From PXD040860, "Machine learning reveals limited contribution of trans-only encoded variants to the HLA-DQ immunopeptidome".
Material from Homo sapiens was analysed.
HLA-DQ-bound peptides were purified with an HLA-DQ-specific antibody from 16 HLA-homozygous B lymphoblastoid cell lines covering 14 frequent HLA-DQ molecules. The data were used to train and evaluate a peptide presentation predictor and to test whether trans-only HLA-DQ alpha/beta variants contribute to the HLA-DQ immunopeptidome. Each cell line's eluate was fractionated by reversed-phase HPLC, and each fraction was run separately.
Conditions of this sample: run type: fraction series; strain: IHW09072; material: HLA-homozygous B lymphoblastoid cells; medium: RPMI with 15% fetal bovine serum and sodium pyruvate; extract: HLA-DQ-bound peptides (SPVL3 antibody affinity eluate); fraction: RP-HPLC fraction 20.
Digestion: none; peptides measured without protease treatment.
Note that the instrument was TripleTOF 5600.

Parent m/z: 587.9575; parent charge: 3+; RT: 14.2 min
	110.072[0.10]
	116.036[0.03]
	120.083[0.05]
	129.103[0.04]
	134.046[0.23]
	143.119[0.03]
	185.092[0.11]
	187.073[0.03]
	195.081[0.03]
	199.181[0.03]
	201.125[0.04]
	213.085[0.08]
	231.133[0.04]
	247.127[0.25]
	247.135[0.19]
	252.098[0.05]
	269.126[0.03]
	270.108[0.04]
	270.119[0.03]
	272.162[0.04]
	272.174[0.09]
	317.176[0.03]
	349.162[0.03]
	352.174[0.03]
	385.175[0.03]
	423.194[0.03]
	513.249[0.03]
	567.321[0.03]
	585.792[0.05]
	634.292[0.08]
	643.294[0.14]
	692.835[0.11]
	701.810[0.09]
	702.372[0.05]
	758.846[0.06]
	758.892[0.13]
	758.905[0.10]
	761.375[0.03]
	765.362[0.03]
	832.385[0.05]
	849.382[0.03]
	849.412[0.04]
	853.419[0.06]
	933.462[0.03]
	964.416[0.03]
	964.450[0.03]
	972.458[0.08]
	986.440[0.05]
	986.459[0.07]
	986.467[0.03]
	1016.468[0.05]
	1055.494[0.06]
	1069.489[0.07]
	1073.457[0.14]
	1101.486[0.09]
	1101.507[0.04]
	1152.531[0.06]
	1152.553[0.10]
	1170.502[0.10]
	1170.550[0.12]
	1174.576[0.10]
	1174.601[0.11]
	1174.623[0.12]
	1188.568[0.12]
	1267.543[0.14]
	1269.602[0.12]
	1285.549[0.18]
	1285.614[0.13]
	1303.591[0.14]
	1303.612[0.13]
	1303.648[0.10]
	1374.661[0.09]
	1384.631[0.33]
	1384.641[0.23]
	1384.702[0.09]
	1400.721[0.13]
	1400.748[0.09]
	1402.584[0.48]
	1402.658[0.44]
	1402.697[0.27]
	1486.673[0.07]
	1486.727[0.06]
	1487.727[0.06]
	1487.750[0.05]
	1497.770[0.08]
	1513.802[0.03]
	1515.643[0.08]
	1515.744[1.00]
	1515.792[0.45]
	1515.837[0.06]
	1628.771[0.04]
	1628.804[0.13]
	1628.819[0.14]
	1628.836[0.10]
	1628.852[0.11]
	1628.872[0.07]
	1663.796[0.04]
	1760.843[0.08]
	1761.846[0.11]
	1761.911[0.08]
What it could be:
#1 DPGPNFHQAHTTVIID (99%)
Mods: none
Mass error: +1.4 ppm
Matched intensity: 39%
Bond coverage: 9 of 15
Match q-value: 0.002
Precursor neutral mass: 1760.851 Da
Stretches of unproven order: D1-P2, P4-H7, Q8-A9
Fragment assignments: 110.072 is imm(H); 116.036 is y1-H2O; 120.083 is imm(F); 134.046 is y1; 185.092 is a2; 195.081 is b2-H2O; 213.085 is b2; 247.127 is y2; 252.098 is b3-H2O; 269.126 is internal GPN; 270.108 is b3; 349.162 is b4-H2O; 513.249 is internal PGPNF; 643.294 is b12-H2O++; 692.835 is b13-H2O++; 701.810 is b13++; 765.362 is b7; 964.416 is b9; 1101.486 is b10; 1285.549 is b12-H2O; 1303.591 is b12; 1374.661 is a13; 1384.641 is b13-H2O; 1402.658 is b13; 1487.750 is a14; 1497.770 is b14-H2O; 1515.744 is b14; 1628.819 is b15; 1761.846 is precursor